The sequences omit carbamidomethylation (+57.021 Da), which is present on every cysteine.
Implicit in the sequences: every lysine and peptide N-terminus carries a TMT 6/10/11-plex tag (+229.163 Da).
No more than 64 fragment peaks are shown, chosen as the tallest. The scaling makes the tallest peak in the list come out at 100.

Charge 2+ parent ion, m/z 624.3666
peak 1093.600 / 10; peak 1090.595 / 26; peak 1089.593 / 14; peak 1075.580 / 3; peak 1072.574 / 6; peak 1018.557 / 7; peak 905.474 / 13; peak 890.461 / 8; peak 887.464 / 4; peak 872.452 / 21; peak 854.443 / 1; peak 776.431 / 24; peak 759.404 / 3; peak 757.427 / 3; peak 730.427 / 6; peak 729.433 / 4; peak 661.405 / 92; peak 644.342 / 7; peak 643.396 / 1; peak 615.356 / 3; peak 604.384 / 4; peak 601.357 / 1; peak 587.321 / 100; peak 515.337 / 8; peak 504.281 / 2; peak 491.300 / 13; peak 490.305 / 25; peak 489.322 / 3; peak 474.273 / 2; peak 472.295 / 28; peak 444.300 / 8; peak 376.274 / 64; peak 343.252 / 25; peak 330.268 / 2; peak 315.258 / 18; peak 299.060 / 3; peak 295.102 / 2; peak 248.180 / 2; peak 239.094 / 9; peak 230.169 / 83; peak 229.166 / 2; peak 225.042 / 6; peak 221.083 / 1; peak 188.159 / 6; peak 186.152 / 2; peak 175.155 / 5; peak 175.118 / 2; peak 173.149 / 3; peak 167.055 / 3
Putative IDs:
  LEN(deam)GIDK, probability 99%
Elemental formula: C49[13C]8H96N10[15N]2O18
Share of listed intensity explained: 76%
Bond coverage: 6 of 6
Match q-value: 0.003
Observed mass: 1246.719 Da
Peak annotations:
peak 1093.600 / 10 unassigned; peak 1090.595 / 26 unassigned; peak 1089.593 / 14 unassigned; peak 1075.580 / 3 unassigned; peak 1072.574 / 6 unassigned; peak 1018.557 / 7 unassigned; peak 905.474 / 13 y6; peak 890.461 / 8 unassigned; peak 887.464 / 4 y6-H2O; peak 872.452 / 21 b6; peak 854.443 / 1 b6-H2O; peak 776.431 / 24 y5; peak 759.404 / 3 y5-NH3; peak 757.427 / 3 b5; peak 730.427 / 6 unassigned; peak 729.433 / 4 a5; peak 661.405 / 92 y4; peak 644.342 / 7 b4; peak 643.396 / 1 y4-H2O; peak 615.356 / 3 p-H2O^2+; peak 604.384 / 4 y3; peak 601.357 / 1 unassigned; peak 587.321 / 100 b3; peak 515.337 / 8 unassigned; peak 504.281 / 2 unassigned; peak 491.300 / 13 y2; peak 490.305 / 25 unassigned; peak 489.322 / 3 unassigned; peak 474.273 / 2 y2-NH3; peak 472.295 / 28 b2; peak 444.300 / 8 a2; peak 376.274 / 64 y1; peak 343.252 / 25 b1; peak 330.268 / 2 unassigned; peak 315.258 / 18 a1; peak 299.060 / 3 unassigned; peak 295.102 / 2 unassigned; peak 248.180 / 2 unassigned; peak 239.094 / 9 unassigned; peak 230.169 / 83 tag ion; peak 229.166 / 2 unassigned; peak 225.042 / 6 unassigned; peak 221.083 / 1 unassigned; peak 188.159 / 6 unassigned; peak 186.152 / 2 unassigned; peak 175.155 / 5 unassigned; peak 175.118 / 2 unassigned; peak 173.149 / 3 unassigned; peak 167.055 / 3 unassigned

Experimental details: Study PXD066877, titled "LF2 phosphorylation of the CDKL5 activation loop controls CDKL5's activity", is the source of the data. The sample originates from Chlamydomonas reinhardtii. Experimental condition: method: TMT 6-plex, Q Exactive Plus. The digestion used trypsin. Ions fragmented via HCD.